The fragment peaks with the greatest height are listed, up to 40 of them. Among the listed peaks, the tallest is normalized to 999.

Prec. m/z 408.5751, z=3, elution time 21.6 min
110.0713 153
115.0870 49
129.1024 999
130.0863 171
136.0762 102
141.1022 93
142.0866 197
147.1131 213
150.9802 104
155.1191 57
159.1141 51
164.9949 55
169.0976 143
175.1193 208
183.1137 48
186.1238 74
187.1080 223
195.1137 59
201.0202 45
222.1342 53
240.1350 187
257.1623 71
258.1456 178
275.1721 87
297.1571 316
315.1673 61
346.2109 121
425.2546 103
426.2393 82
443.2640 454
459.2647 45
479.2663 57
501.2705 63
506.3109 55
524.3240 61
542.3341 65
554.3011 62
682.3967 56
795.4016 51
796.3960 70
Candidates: {"K(cm)APAQKVPAQK": 0.70}
Annotated peaks:
110.0713 153 n/a
115.0870 49 n/a
129.1024 999 y1-H2O
130.0863 171 y1-NH3
136.0762 102 n/a
141.1022 93 n/a
142.0866 197 n/a
147.1131 213 y1
150.9802 104 n/a
155.1191 57 n/a
159.1141 51 a1
164.9949 55 n/a
169.0976 143 b3-H2O^2+
175.1193 208 n/a
183.1137 48 n/a
186.1238 74 n/a
187.1080 223 n/a
195.1137 59 n/a
201.0202 45 n/a
222.1342 53 y4^2+
240.1350 187 b2-H2O
257.1623 71 y2-H2O
258.1456 178 b2
275.1721 87 y2
297.1571 316 internal PAQ
315.1673 61 n/a
346.2109 121 y3
425.2546 103 y4-H2O
426.2393 82 b4
443.2640 454 y4
459.2647 45 n/a
479.2663 57 n/a
501.2705 63 n/a
506.3109 55 n/a
524.3240 61 internal PAQKV
542.3341 65 y5
554.3011 62 b5
682.3967 56 b6
795.4016 51 n/a
796.3960 70 n/a

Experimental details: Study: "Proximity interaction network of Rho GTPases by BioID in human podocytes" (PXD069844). The sample material stems from Homo sapiens. Doxycycline-induced BirA-Rho GTPase, 50 uM biotin 16 h, RIPA lysis, streptavidin pulldown, gel stacking band, trypsin digestion, nanoLC 3 h gradient, Orbitrap Fusion HCD, Mascot search. Sample conditions: material: immortalized podocytes, streptavidin pulldown; treatment: BioID bait Cdc42; genotype: wild type. Cleaved with trypsin. The instrument used was Orbitrap Fusion.